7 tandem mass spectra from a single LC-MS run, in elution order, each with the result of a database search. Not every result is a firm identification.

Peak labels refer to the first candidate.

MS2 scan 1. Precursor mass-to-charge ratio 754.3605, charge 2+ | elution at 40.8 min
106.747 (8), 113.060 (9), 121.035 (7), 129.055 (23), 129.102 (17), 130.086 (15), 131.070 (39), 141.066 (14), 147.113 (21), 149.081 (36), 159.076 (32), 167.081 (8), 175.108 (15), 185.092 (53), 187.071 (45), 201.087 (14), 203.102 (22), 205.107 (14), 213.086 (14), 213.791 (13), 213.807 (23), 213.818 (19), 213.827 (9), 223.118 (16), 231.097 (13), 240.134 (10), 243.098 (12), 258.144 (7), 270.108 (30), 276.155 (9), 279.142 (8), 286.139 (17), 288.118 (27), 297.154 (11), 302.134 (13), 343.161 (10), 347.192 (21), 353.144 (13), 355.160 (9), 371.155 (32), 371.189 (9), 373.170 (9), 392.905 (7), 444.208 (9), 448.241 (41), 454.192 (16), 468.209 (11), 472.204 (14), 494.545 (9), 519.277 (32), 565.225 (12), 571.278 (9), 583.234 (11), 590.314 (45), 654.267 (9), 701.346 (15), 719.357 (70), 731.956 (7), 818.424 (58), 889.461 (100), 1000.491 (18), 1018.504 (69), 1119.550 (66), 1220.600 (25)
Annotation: nothing assigned
Possible peptides: unidentified

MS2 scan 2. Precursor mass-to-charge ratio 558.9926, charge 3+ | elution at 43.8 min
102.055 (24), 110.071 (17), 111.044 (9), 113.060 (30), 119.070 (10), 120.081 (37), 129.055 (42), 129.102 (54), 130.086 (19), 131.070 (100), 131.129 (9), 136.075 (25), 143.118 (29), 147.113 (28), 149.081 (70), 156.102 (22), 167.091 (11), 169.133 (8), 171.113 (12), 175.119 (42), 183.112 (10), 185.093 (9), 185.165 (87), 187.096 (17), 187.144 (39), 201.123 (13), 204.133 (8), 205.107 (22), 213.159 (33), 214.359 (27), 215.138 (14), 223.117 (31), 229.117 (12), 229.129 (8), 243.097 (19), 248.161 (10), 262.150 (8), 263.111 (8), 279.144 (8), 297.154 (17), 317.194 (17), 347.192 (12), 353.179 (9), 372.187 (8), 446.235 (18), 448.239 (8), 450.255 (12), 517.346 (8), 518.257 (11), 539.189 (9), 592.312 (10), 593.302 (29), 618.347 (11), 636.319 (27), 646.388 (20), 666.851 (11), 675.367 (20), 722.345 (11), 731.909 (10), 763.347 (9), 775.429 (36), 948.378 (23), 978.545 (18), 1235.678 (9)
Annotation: y1 +K 147.113 | y2 +T 248.161 | y4 +TT 450.255 | y6 +GE 636.319 | y9 +TLK 978.545 | y11 +GK[+72.0211] 1235.678 | y11++ 618.347 | y12++ +N 675.367 | y13++ +I 731.909 | b2 +LV 213.159 | y1-H2O 129.102 | y1-NH3 130.086 | y12-NH3++ 666.851 | a2 185.165 | internal-NGK[+72.0211] 372.187 | immonium E 102.055
Possible peptides:
* LVINGK[+72.0211]TLKGETTTK, probability 0.70

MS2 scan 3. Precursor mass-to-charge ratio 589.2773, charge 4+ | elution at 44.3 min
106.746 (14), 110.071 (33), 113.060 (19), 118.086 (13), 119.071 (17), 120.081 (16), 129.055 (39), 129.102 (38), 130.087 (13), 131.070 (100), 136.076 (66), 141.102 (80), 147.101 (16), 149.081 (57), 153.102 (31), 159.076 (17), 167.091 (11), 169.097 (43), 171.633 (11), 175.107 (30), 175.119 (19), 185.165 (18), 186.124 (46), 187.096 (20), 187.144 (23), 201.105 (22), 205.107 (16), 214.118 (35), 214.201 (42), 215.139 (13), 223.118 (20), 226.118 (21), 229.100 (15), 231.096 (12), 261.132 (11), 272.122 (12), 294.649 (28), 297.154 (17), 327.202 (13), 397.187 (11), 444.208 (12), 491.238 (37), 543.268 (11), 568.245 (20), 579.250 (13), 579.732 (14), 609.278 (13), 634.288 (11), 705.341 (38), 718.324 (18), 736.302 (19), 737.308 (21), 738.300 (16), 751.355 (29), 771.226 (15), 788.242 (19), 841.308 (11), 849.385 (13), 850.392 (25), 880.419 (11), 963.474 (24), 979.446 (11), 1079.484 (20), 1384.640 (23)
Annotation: y1 +R 175.119 | y5 491.238 | y6++ +P 294.649 | y7 +Y 751.355 | y10 +AEQ 1079.484 | y13 +PAH 1384.640 | y18++ 979.446 | b2 +PA 169.097 | b4 +PM 397.187 | a2 141.102 | internal-PAHAEQ 634.288 | immonium H 110.071 | immonium Y 136.076
Possible peptides:
* PAPMSVYSHPAHAEQYPGGMAR, probability 0.90
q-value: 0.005
Protein match: Forkhead box protein C1 (FOXC1, Q12948)
Protein positions: 41-62
Taxon: Homo sapiens

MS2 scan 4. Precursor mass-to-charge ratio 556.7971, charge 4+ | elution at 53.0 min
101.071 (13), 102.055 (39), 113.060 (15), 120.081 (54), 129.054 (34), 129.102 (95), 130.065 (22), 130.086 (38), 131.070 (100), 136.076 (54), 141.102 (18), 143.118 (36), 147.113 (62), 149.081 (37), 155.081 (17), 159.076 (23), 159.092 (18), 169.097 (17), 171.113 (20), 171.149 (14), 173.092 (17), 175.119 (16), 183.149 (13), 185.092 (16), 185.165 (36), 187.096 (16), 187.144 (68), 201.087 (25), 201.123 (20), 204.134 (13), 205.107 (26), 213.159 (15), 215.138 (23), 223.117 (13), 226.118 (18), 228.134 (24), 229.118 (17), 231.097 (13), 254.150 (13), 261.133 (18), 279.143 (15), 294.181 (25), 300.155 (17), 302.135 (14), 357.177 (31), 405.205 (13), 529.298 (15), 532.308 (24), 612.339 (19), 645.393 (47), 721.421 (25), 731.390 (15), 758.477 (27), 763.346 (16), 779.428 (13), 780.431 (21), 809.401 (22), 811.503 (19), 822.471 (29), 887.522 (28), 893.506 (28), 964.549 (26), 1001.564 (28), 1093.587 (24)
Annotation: nothing assigned
Possible peptides: unknown

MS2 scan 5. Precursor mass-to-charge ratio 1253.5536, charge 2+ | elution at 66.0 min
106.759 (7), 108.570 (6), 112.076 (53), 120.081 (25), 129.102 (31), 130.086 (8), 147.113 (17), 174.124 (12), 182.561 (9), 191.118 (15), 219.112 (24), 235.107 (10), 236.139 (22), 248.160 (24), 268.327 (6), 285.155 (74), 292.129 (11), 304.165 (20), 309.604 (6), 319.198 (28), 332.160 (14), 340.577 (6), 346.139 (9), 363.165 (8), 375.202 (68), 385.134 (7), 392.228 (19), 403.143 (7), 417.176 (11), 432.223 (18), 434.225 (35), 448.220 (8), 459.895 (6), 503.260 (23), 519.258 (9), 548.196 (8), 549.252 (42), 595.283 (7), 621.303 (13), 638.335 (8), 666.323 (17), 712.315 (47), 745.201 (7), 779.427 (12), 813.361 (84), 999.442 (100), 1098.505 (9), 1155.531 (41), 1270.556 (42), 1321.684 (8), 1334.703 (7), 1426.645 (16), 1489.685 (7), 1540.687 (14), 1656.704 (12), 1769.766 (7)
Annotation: y1 +K 147.113 | y2 +T 248.160 | y3 +A 319.198 | y4 +D 434.225 | y5 +D 549.252 | y6 +Y 712.315 | y7 +T 813.361 | y8 +W 999.442 | y9 +V 1098.505 | y10 +G 1155.531 | y11 +D 1270.556 | y13 +GV 1426.645 | y14 +N 1540.687 | y16 +ND 1769.766 | b2 +AF 219.112 | b3 +K[+27.9949] 375.202 | b4 +Q 503.260 | b5 +Y 666.323 | y1-H2O 129.102 | y1-NH3 130.086 | a2 191.118 | internal-YA 235.107 | internal-K[+27.9949]Q 285.155 | internal-QY 292.129 | internal-FK[+27.9949] 304.165 | internal-QYA 363.165 | internal-DDAT 403.143 | internal-FK[+27.9949]Q 432.223 | internal-K[+27.9949]QY 448.220 | internal-K[+27.9949]QYA 519.258 | internal-FK[+27.9949]QY 595.283 | immonium F 120.081
Possible peptides:
* AFK[+27.9949]QYANDNGVDGVWTYDDATK, probability 0.90
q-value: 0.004
Protein match: Immunoglobulin G-binding protein G (spg, P06654)
Protein positions: 325-346
Taxon: Streptococcus sp.

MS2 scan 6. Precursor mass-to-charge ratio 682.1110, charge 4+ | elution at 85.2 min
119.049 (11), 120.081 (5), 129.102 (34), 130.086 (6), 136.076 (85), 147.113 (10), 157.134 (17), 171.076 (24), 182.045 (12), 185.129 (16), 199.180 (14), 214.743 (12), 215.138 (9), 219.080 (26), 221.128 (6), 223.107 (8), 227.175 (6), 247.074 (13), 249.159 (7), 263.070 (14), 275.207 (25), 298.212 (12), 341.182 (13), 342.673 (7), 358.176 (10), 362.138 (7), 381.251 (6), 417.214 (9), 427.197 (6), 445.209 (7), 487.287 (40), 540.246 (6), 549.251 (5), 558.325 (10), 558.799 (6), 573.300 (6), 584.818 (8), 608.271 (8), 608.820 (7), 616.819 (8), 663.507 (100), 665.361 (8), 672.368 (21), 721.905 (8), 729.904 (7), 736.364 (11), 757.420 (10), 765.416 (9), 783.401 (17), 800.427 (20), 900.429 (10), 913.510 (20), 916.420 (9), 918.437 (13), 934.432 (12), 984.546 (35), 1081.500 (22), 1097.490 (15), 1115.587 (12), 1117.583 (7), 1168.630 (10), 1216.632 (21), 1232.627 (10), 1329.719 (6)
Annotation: y1 +K 147.113 | y2 +K 275.207 | y4 +PD 487.287 | y5 +A 558.325 | y6 +N 672.368 | y7 +Q 800.427 | y8 +I 913.510 | y9 +A 984.546 | y10 +M 1115.587 | y11 +T 1216.632 | y11++ 608.820 | y12 +I 1329.719 | y12++ 665.361 | y13++ +L 721.905 | y14++ +A 757.420 | b2 +DM[+15.9949] 263.070 | b3 +V 362.138 | b6++ +KPP 342.673 | b8 +YS 934.432 | b9 +Y 1097.490 | b9++ 549.251 | y1-H2O 129.102 | y1-NH3 130.086 | y7-NH3 783.401 | b8-H2O 916.420 | b9-H2O++ 540.246 | internal-IA-CO 157.134 | internal-IA 185.129 | internal-LI-CO 199.180 | internal-IT 215.138 | internal-LI 227.175 | internal-IAL 298.212 | internal-PDK 341.182 | internal-PPY 358.176 | internal-ITMA 417.214 | internal-PPYS 445.209 | internal-PPYSY 608.271 | immonium Y 136.076
Possible peptides:
* DM[+15.9949]VKPPYSYIALITMAIQNAPDKK picked at isotope +2, probability 0.98
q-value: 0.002
Protein match: Forkhead box protein C1 (FOXC1, Q12948)
Protein positions: 75-98
Taxon: Homo sapiens

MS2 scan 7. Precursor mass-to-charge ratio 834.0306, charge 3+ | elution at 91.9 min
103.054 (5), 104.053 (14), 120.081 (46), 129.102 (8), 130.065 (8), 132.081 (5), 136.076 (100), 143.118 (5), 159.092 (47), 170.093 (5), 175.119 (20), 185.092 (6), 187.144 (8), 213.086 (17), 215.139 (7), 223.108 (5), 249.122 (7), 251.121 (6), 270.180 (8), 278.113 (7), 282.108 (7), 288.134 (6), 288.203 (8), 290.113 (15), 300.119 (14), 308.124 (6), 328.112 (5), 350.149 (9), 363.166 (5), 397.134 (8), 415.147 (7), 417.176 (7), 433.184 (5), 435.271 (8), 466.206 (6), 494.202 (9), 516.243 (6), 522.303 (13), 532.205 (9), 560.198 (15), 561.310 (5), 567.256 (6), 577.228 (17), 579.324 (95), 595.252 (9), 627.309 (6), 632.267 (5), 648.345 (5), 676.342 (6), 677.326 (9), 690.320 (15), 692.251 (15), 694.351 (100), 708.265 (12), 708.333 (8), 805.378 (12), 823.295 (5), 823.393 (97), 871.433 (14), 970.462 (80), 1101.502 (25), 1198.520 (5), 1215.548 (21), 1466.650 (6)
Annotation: y1 +R 175.119 | y2 +L 288.203 | y3 +F 435.271 | y4 +S 522.303 | y5 +G 579.324 | y6 +N[+0.9840] 694.351 | y7 +E 823.393 | y8 +F 970.462 | y9 +M 1101.502 | y10 +N 1215.548 | b3 +GSY 308.124 | b4 +W 494.202 | b5 +T 595.252 | b6 +L 708.333 | y5-H2O 561.310 | y6-H2O 676.342 | y6-NH3 677.326 | y7-H2O 805.378 | y10-NH3 1198.520 | b3-H2O 290.113 | b6-H2O 690.320 | a4 466.206 | a5 567.256 | internal-DP-CO 185.092 | internal-TL-CO 187.144 | internal-DP 213.086 | internal-TL 215.139 | internal-YN 278.113 | internal-PDS-H2O 282.108 | internal-WT 288.134 | internal-PDS 300.119 | internal-DPD 328.112 | internal-YW 350.149 | internal-DPDS 415.147 | internal-WTLD 516.243 | internal-PDSYN 577.228 | internal-PDSYNM 708.265 | immonium M 104.053 | immonium F 120.081 | immonium Y 136.076 | immonium W 159.092
Possible peptides:
* GSYWTLDPDSYNMFEN[+0.9840]GSFLR, probability 0.99
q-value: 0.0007

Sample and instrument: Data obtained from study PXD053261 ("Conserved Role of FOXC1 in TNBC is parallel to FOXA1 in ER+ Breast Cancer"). Sample from Homo sapiens. Cells double crosslinked with DSG and formaldehyde; nuclear lysate immunoprecipitated with anti-FOXC1 or IgG on magnetic beads; on-bead tryptic digest; LC-MS/MS on Q Exactive HF. Sample details: strain: BT-549; material: cells (chromatin lysate); health: triple-negative breast cancer; medium: RPMI 1640 with 10% FBS; treatment: anti-FOXC1 pull-down; extract: RIME immunoprecipitation, on-bead tryptic digest. enzyme=trypsin. Acquired on Q Exactive HF with HCD.